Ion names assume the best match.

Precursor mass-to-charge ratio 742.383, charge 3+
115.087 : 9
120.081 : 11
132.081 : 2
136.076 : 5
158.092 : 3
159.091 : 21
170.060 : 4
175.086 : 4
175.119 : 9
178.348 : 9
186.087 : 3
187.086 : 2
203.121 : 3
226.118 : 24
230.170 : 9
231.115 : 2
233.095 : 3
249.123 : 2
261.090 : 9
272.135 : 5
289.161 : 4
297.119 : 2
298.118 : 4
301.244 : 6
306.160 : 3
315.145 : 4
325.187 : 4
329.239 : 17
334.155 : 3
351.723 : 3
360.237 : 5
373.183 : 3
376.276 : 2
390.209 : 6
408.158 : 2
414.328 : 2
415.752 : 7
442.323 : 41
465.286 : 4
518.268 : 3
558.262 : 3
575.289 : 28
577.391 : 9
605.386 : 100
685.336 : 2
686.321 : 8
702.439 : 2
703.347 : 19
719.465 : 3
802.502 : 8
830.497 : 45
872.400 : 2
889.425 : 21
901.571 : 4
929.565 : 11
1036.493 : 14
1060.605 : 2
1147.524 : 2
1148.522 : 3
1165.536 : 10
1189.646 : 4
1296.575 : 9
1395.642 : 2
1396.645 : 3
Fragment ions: [(175.12, "y1"), (289.16, "y2"), (390.21, "y3"), (518.27, "y4"), (575.29, "y5"), (703.35, "y6"), (889.43, "y7"), (1036.49, "y8"), (1165.54, "y9"), (1296.58, "y10"), (1395.64, "y11"), (329.24, "b1"), (442.32, "b2"), (605.39, "b3"), (702.44, "b4"), (830.50, "b5"), (929.57, "b6"), (1060.61, "b7"), (1189.65, "b8"), (158.09, "y1-NH3"), (272.14, "y2-NH3"), (373.18, "y3-NH3"), (558.26, "y5-NH3"), (685.34, "y6-H2O"), (686.32, "y6-NH3"), (872.40, "y7-NH3"), (1147.52, "y9-H2O"), (301.24, "a1"), (414.33, "a2"), (577.39, "a3"), (802.50, "a5"), (901.57, "a6"), (186.09, "int(QG)"), (203.12, "int(VM-CO)"), (226.12, "int(PQ)"), (231.12, "int(VM)"), (233.10, "int(ME-CO)"), (261.09, "int(ME)"), (306.16, "int(FW-CO)"), (315.15, "int(WQ)"), (325.19, "int(PQV)"), (334.16, "int(FW)"), (408.16, "int(MEF)"), (120.08, "imm(F)"), (136.08, "imm(Y)"), (159.09, "imm(W)"), (230.17, "cleaved tag"), (1148.52, "y9-H2O isotope"), (1396.65, "y11 isotope")]
Top hit: [TMT6plex]-VLYPQVMEFWQGQTNR
P(correct): 0.99
Next best: nothing close
Theoretical neutral mass: 2224.1302 Da | Bond coverage: 15 of 15 | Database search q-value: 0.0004 | Source protein: Pyridoxine-5'-phosphate oxidase (PNPO, Q9NVS9) | Protein positions: 210-225 | Neutral mass: 2224.127 Da | Specificity: one end was not made by the enzyme | Order not fixed by the main ion series: none

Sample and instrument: Organisms in this study: Homo sapiens and Mus musculus. Sample details: material: patient-derived xenograft tumor; clinical group: ER-positive breast cancer; fraction: 05. The protease used was trypsin. Fragmentation was carried out by HCD, with LTQ Orbitrap as the instrument.